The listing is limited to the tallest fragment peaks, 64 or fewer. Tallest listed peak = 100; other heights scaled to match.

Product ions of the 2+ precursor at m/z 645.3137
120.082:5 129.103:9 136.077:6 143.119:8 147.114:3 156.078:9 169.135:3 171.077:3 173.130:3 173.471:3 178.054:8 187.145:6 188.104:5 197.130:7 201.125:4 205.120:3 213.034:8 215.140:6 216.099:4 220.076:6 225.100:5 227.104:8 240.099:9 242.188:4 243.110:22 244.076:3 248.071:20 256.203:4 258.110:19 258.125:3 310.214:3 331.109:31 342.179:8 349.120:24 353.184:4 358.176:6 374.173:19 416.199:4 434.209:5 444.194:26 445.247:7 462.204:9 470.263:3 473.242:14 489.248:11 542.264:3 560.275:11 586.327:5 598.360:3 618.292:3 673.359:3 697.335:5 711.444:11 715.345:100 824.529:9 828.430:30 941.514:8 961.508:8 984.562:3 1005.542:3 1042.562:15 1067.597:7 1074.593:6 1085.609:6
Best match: SC(+57.02)TIIPEFVSH
Probability: 0.99
Monoisotopic mass: 1288.6122 Da
Precursor mass error: +0.5 ppm
Share of listed intensity explained: 68%
Bonds covered: 9 of 10
Species: Kuenenia stuttgartiensis
Termini: one end was not made by the enzyme
Peak annotations: 156.078 y1 | 243.110 y2 | 342.179 y3 | 489.248 y4 | 618.292 y5 | 715.345 y6 | 358.176 y6^2 | 828.430 y7 | 941.514 y8 | 1042.562 y9 | 248.071 b2 | 349.120 b3 | 462.204 b4 | 225.100 y2-18 | 697.335 y6-18 | 331.109 b3-18 | 444.194 b4-18 | 220.076 a2 | 434.209 a4 | 187.145 internal TI-28 | 197.130 internal TI-18 | 215.140 internal TI | 227.104 internal PE | 374.173 internal PEF | 473.242 internal PEFV | 560.275 internal PEFVS | 120.082 imm(F)

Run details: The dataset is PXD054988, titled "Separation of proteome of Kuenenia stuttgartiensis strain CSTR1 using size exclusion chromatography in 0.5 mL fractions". The sample was prepared from Candidatus Kuenenia stuttgartensis. Recorded for this sample: run type: fraction series; strain: CSTR1; material: cell extract; extract: size exclusion fraction F3 (0.5 mL); fraction: F3. The protein sample was treated with trypsin for digestion. Spectra from Orbitrap Fusion, fragmentation method HCD.